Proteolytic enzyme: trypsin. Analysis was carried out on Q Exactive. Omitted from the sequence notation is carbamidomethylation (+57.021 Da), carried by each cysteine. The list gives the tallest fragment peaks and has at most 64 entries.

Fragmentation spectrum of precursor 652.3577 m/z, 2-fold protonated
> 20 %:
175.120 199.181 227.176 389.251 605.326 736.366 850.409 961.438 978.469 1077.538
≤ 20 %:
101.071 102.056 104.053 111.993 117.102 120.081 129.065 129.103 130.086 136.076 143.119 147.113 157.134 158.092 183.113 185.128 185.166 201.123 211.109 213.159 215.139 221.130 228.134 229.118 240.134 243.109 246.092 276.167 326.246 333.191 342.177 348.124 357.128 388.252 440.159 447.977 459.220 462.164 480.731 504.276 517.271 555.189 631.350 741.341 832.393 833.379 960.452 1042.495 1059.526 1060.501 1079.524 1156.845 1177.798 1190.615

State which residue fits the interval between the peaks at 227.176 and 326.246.
Spacing 99.070 -> valine (V), residue mass 99.068.

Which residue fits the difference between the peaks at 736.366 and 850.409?
gap=114.043; residue=asparagine (N); residue mass=114.043

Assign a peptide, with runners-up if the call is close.
IIVQNMTDLTR
Certainty: 0.99
Alternative assignments: n/a

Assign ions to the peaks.
101.071 immonium Q
104.053 immonium M
158.092 y1-NH3
175.120 y1
185.166 int(IV-CO)
199.181 a2
201.123 int(DL-CO)
213.159 int(IV)
215.139 int(LT)
227.176 b2
228.134 int(VQ)
229.118 int(DL)
243.109 int(QN)
246.092 int(NM)
276.167 y2
326.246 b3
342.177 int(VQN)
348.124 int(MTD)
389.251 y3
462.164 int(NMTD)
480.731 y8-H2O^2
504.276 y4
605.326 y5
736.366 y6
832.393 y7-H2O
833.379 y7-NH3
850.409 y7
960.452 y8-H2O
961.438 y8-NH3
978.469 y8
1059.526 y9-H2O
1060.501 y9-NH3
1077.538 y9
1190.615 y10

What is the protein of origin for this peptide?
Cyclic nucleotide-binding protein (TPE_2295, S6A911, Treponema pedis), residues 194 to 204.

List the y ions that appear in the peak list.
y1, y2, y3, y4, y5, y6, y7, y8, y9 and y10.

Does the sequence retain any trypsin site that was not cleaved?
None present.

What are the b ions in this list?
b2 and b3.